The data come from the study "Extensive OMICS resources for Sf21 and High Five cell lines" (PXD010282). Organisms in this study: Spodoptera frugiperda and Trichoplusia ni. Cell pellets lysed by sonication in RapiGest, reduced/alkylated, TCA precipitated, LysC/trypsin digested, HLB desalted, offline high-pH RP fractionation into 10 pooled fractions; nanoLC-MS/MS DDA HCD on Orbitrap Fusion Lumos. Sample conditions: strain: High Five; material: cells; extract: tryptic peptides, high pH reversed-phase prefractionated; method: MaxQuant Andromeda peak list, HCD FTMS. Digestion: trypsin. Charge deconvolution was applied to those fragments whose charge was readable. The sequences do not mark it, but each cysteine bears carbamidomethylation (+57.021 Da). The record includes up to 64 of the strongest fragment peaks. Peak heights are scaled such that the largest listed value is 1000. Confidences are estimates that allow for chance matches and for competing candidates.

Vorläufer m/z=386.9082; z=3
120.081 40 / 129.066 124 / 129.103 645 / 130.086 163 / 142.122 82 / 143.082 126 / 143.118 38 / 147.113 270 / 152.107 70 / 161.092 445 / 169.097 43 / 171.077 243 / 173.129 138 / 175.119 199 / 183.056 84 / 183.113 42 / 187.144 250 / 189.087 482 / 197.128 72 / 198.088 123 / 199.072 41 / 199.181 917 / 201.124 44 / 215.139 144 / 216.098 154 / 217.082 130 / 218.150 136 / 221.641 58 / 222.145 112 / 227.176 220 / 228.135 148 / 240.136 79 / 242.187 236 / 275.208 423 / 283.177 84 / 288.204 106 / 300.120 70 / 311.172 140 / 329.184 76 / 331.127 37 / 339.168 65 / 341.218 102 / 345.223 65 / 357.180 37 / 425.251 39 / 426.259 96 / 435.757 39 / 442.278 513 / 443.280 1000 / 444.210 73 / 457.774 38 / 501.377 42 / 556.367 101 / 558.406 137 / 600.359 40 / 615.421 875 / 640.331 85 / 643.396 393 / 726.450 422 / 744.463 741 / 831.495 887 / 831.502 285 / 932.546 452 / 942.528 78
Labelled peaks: 147.113 is y1 +K, 275.208 is y2 +K, 501.377 is y4 +LL, 615.421 is y6 +GG, 744.463 is y7 +E, 831.495 is y8 +S, 932.546 is y9 +T, 227.176 is b2 +LL, 129.103 is y1-18, 130.086 is y1-17, 726.450 is y7-18, 457.774 is y9-18(2+), 640.331 is b7-18, 199.181 is a2, 161.092 is int. TS-28, 171.077 is int. TS-18, 187.144 is int. LT-28, 189.087 is int. TS, 197.128 is int. LT-18, 199.072 is int. SE-18, 215.139 is int. LT, 217.082 is int. SE, 228.135 is int. GGL, 242.187 is int. LK, 331.127 is int. SEGG, 341.218 is int. GGLL, 357.180 is int. EGGL
Candidates, best first:
1. LLTSEGGLLKK (50%)
2. LLTSEGGILKK (50%)
Mass alone cannot separate the I and L versions.
Measured neutral mass: 1157.703 Da